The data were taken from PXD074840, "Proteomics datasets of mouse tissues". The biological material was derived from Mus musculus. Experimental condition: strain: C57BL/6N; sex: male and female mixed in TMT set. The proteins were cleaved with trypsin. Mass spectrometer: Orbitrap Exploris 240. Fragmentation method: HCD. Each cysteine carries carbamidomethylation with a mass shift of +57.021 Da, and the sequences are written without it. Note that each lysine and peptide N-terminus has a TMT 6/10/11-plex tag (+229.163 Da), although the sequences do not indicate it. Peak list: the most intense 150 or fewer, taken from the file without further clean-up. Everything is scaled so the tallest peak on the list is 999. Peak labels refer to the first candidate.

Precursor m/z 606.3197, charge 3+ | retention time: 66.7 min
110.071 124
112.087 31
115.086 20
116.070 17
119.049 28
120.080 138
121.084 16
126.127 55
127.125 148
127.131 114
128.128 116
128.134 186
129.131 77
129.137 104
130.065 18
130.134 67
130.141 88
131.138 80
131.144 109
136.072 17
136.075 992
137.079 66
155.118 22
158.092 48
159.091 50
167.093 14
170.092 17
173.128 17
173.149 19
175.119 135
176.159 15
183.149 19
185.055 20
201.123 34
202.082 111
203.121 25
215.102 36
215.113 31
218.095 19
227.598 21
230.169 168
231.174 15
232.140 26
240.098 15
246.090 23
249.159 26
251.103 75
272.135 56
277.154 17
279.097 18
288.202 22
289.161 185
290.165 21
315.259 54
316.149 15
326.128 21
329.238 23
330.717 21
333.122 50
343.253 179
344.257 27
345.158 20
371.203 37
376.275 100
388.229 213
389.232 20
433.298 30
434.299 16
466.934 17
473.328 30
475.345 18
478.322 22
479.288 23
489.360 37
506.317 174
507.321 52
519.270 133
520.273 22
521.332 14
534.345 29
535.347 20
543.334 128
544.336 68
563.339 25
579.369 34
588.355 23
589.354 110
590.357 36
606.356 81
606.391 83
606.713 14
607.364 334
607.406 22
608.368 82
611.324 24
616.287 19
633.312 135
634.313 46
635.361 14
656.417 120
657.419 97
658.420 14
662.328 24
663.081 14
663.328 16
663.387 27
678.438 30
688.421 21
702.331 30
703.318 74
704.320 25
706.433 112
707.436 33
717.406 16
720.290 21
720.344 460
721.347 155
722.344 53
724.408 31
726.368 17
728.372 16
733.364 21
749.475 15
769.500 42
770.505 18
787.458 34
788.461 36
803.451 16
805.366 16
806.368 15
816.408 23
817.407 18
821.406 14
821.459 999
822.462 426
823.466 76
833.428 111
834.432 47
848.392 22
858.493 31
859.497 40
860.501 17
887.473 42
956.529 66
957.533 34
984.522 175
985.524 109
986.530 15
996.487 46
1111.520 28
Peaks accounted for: 175.119: y1 +R, 232.140: y2 +G, 289.161: y3 +G, 388.229: y4 +V, 519.270: y5 +M, 633.312: y6 +N, 720.344: y7 +S, 833.428: y8 +L, 996.487: y9 +Y, 1111.520: y10 +D, 343.253: b1 +L, 506.317: b2 +Y, 706.433: b4 +TV, 821.459: b5 +D, 984.522: b6 +Y, 158.092: y1-NH3, 215.113: y2-NH3, 272.135: y3-NH3, 371.203: y4-NH3, 616.287: y6-NH3, 702.331: y7-H2O, 703.318: y7-NH3, 816.408: y8-NH3, 589.354: b3-H2O, 688.421: b4-H2O, 803.451: b5-H2O, 315.259: a1, 478.322: a2, 579.369: a3, 678.438: a4, 956.529: a6, 173.128: int. TV-CO, 201.123: int. TV, 202.082: int. SN, 215.102: int. VD, 218.095: int. NM-CO, 246.090: int. NM, 249.159: int. YL-CO, 251.103: int. DY-CO, 277.154: int. YL, 279.097: int. DY, 316.149: int. TVD, 333.122: int. SNM, 345.158: int. NMV, 112.087: immonium R-NH3, 136.075: immonium Y, 230.169: intact tag, 126.127: tag reporter, 127.125: tag reporter, 127.131: tag reporter, 128.128: tag reporter, 128.134: tag reporter, 129.131: tag reporter, 129.137: tag reporter, 130.134: tag reporter, 130.141: tag reporter, 131.138: tag reporter, 131.144: tag reporter, 137.079: immonium Y iso1, 231.174: intact tag iso1, 290.165: y3 iso1, 344.257: b1 iso1, 389.232: y4 iso1, 507.321: b2 iso1, 520.273: y5 iso1, 590.357: b3-H2O iso1, 634.313: y6 iso1, 704.320: y7-NH3 iso1, 707.436: b4 iso1, 721.347: y7 iso1, 722.344: y7 iso2, 817.407: y8-NH3 iso1, 822.462: b5 iso1, 823.466: b5 iso2, 834.432: y8 iso1, 957.533: a6 iso1, 985.524: b6 iso1, 986.530: b6 iso2
Best candidate: LYTVDYLSNMVGGR
How sure: very high, 99%
Close rivals: none
Modifications: only the fixed ones
Molecular formula: C78[13C]4H130N19[15N]O24S
Monoisotopic mass: 1815.9392 Da
Mass error: -1.1 ppm
Share of listed intensity explained: 74%
Bond coverage: 12 of 13
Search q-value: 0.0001
Species: Mus musculus
Precursor neutral mass: 1815.937 Da
Stretches of unproven order: T3-V4